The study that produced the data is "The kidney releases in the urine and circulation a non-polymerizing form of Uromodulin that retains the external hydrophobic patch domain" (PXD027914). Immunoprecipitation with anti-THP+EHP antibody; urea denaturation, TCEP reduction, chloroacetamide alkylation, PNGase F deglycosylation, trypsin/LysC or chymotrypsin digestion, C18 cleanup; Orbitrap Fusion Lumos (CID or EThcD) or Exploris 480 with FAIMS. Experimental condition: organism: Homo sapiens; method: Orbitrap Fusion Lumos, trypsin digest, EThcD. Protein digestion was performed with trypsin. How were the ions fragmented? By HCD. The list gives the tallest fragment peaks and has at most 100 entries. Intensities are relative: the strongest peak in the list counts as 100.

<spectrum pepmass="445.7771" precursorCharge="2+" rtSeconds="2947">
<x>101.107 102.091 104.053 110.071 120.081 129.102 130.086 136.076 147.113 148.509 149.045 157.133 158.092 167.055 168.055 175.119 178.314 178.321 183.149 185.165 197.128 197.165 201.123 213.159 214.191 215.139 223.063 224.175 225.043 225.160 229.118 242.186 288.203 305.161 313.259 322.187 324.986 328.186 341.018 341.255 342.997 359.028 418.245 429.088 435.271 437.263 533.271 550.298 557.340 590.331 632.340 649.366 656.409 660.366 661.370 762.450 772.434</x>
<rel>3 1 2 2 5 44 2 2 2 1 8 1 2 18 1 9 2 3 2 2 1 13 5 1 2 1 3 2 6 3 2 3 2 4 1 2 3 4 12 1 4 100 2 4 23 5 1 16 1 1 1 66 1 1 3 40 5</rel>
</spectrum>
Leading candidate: KIVDLFR - 0.99
Formula: C42H71N11O10
Bond coverage: 6 of 6
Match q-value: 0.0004
Precursor neutral mass: 889.540 Da
Residues whose order the peaks leave open: none
Peaks accounted for: 175.119 y1 | 322.187 y2 | 435.271 y3 | 550.298 y4 | 649.366 y5 | 762.450 y6 | 242.186 b2 | 341.255 b3 | 158.092 y1-NH3 | 305.161 y2-NH3 | 418.245 y3-NH3 | 533.271 y4-NH3 | 632.340 y5-NH3 | 224.175 b2-H2O | 225.160 b2-NH3 | 101.107 a1 | 214.191 a2 | 313.259 a3 | 437.263 p-NH3^2+ | 185.165 IV-CO internal | 201.123 DL-CO internal | 213.159 IV internal | 229.118 DL internal | 328.186 IVD internal | 120.081 imm(F)